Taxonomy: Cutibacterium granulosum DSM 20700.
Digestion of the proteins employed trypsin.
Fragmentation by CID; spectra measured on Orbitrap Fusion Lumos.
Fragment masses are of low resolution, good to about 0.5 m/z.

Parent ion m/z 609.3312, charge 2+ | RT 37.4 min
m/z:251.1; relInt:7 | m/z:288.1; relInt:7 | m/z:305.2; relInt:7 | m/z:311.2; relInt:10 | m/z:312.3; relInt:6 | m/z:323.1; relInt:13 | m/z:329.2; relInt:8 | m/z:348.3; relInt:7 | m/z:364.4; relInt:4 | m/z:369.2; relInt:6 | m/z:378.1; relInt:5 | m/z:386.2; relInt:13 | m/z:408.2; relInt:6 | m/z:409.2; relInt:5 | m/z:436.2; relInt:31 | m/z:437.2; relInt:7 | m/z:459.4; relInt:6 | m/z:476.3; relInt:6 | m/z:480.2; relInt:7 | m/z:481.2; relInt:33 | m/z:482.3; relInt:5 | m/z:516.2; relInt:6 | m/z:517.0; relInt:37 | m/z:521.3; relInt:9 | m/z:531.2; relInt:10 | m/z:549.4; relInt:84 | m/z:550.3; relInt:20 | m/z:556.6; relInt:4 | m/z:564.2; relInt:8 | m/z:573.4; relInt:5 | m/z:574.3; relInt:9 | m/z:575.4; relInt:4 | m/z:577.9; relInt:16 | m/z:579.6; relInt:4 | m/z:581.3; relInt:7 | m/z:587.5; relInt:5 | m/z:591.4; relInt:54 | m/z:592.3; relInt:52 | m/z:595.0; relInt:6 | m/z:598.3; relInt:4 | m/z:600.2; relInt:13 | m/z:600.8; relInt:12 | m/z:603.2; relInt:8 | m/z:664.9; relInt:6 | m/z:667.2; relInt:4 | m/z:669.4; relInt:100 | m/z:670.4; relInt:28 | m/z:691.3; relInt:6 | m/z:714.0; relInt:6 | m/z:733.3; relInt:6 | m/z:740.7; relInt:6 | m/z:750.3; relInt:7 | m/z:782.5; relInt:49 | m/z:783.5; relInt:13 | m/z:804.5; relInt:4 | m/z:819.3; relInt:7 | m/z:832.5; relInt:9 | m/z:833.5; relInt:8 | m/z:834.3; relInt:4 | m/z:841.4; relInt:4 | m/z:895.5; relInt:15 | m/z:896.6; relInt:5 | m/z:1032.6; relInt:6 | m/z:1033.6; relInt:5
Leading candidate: GQHLLPWPNR (prob. 99%)
Precursor mass error: +1.1 ppm
Bond coverage: 5 of 9
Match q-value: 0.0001
Stretches of unproven order: G1-Q2, P6-W7, P8-R10
Marked peaks: 305.2 [b3-H2O]; 323.1 [b3]; 369.2 [y3-NH3]; 386.2 [y3]; 436.2 [b4]; 437.2 [b4 isotope]; 517.0 [y8++]; 549.4 [b5]; 550.3 [b5 isotope]; 600.2 [prec-H2O++]; 669.4 [y5]; 670.4 [y5 isotope]; 782.5 [y6]; 783.5 [y6 isotope]; 804.5 [a7]; 832.5 [b7]; 895.5 [y7]; 896.6 [y7 isotope]; 1032.6 [y8]